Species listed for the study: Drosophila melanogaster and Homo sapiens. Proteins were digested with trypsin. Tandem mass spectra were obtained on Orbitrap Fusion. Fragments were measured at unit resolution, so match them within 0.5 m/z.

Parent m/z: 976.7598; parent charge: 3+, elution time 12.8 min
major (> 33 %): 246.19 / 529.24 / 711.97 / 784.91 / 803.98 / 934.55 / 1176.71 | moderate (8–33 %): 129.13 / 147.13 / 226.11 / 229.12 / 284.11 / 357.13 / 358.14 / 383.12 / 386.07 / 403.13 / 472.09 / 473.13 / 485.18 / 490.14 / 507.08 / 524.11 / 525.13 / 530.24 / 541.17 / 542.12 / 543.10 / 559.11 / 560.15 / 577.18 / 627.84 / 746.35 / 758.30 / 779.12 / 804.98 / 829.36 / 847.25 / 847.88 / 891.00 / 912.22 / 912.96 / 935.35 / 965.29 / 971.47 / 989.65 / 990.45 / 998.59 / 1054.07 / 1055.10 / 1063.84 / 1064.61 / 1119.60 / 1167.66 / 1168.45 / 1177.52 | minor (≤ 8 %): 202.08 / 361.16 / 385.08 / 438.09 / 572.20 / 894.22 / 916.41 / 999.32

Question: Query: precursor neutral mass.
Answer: Result 2927.258 Da; calc: (m/z − 1.00728) × 3.

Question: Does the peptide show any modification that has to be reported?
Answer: No modifications to list.

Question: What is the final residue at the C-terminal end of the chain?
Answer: Residue: lysine (K).

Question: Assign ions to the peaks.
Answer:
| m/z | ion |
|---|---|
| 147.13 | y1 |
| 202.08 | b4^2+ |
| 229.12 | y2-NH3 |
| 246.19 | y2 |
| 361.16 | y3 |
| 385.08 | b4-H2O |
| 386.07 | b4-NH3 |
| 403.13 | b4 |
| 472.09 | b5-H2O |
| 473.13 | b5-NH3 |
| 490.14 | b5 |
| 529.24 | y5 |
| 530.24 | y5 M+1 |
| 560.15 | b6-NH3 |
| 577.18 | b6 |
| 627.84 | y12^2+ |
| 711.97 | y14^2+ |
| 758.30 | y7 |
| 784.91 | y23^3+ |
| 803.98 | y16^2+ |
| 829.36 | y8 |
| 847.88 | y17^2+ |
| 891.00 | y18^2+ |
| 934.55 | y19^2+ |
| 998.59 | y20^2+ |
| 1063.84 | y21^2+ |
| 1167.66 | y11 or y23-H2O^2+ |
| 1176.71 | y23^2+ |

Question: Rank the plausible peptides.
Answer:
- SSNNSSPQMQSSSPSPASSNHANDPADVK | 0.99

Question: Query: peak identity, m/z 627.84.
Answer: The peak at m/z 627.84 is y12^2+: the last 12 residues (SSNHANDPADVK), charge 2+.

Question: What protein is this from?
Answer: Uncharacterized protein, isoform B (Ankrd11, Q8IQI3, Drosophila melanogaster), residues 325 to 353; the same sequence is also encoded elsewhere (other genes: 1).

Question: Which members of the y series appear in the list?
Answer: y1, y2, y3, y5, y7, y8, y12, y14, y16, y17, y18, y19, y20, y21 and y23.